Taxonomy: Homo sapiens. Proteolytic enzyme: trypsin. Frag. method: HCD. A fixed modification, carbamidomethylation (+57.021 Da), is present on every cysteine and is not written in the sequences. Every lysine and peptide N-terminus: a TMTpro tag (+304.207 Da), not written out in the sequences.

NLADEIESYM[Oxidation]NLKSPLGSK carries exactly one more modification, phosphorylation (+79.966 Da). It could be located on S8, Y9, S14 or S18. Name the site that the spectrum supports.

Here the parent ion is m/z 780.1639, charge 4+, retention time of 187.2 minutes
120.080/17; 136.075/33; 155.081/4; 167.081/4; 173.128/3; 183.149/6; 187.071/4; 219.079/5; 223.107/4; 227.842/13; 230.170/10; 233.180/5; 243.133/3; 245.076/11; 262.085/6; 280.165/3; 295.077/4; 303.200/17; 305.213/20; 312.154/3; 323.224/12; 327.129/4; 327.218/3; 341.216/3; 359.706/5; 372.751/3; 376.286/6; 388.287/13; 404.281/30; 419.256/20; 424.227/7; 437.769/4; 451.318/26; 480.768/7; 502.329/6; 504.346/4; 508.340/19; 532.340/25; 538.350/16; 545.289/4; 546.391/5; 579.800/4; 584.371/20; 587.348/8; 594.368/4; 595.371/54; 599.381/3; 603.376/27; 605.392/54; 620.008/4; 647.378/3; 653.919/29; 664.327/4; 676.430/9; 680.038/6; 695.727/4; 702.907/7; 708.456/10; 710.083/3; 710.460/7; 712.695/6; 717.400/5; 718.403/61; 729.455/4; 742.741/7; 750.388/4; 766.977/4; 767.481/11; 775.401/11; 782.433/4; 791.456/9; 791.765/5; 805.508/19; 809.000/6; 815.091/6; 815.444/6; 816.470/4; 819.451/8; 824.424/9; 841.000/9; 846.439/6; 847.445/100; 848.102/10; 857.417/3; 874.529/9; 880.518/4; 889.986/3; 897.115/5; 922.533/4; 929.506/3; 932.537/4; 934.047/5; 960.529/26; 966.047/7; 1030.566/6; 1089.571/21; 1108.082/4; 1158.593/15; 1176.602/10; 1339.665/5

The peptide is NLADEIESYM[Oxidation]NLKS[Phospho]PLGSK, with the modification on S14. Checked against y2 at 538.350, y3 at 595.371 and y5 at 805.508: S14 fits, no fit for S18. Fits S14, not Y9: y7++ at 702.907, y9++ at 816.470 and b9 at 1339.665. The evidence from y7++ at 702.907, b8 at 1176.602 and b9 at 1339.665 fits S14 and not S8.

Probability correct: 99%
Peak annotations:
| m/z | ion |
|---|---|
| 136.075 | imm. Y |
| 187.071 | internal AD |
| 243.133 | internal EI |
| 245.076 | internal DE |
| 262.085 | internal M[Oxidation]N |
| 305.213 | cleaved tag |
| 419.256 | b1 |
| 437.769 | y6-H3PO4++ |
| 451.318 | y1 |
| 504.346 | a2 |
| 532.340 | b2 |
| 538.350 | y2 |
| 546.391 | internal LK |
| 595.371 | y3 |
| 603.376 | b3 |
| 653.919 | y7-H3PO4++ |
| 702.907 | y7++ |
| 708.456 | y4 |
| 710.460 | y8-H3PO4++ |
| 718.403 | b4 |
| 767.481 | y9-H3PO4++ |
| 805.508 | y5 |
| 816.470 | y9++ |
| 819.451 | a5 |
| 841.000 | y10-H3PO4++ |
| 847.445 | b5 |
| 874.529 | y6-H3PO4 |
| 889.986 | y10++ |
| 922.533 | y11-H3PO4++ |
| 932.537 | a6 |
| 960.529 | b6 |
| 966.047 | y12-H3PO4++ |
| 1030.566 | y13-H3PO4++ |
| 1089.571 | b7 |
| 1108.082 | b14-H3PO4++ |
| 1158.593 | b8-H2O |
| 1176.602 | b8 |
| 1339.665 | b9 |